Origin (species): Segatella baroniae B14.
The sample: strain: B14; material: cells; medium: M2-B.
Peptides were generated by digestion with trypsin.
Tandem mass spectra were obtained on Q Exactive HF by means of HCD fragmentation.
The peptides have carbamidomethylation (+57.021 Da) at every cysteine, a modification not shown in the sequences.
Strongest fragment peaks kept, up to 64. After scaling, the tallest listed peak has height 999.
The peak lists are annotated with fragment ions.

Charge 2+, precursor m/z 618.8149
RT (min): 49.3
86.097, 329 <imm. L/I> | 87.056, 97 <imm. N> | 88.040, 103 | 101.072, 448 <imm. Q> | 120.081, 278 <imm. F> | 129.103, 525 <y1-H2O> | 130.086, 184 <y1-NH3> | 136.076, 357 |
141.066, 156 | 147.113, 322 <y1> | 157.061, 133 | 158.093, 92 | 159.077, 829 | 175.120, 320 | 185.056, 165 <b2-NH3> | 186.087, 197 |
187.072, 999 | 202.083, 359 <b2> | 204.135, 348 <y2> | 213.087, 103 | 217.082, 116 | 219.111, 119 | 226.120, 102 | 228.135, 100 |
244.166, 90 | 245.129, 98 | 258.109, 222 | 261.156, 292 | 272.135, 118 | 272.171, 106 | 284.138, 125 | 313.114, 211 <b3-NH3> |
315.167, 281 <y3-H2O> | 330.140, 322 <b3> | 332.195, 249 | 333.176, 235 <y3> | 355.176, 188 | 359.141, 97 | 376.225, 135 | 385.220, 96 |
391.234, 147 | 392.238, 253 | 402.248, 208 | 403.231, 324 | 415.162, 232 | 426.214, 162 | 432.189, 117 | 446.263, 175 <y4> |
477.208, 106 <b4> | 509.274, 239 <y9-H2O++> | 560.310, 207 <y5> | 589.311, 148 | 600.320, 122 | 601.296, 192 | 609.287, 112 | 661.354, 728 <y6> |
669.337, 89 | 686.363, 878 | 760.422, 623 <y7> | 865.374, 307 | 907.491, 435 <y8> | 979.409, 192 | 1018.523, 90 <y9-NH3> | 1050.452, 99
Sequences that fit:
* SNQFVTNIEGK | high
Calculated mass: 1235.6146 Da; Precursor mass error: +0.5 ppm; Bonds covered: 9 of 10; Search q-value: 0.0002; From protein: 5-nucleotidase family protein (cpdB, D8DWR8); Order not fixed by the main ion series: S1-N2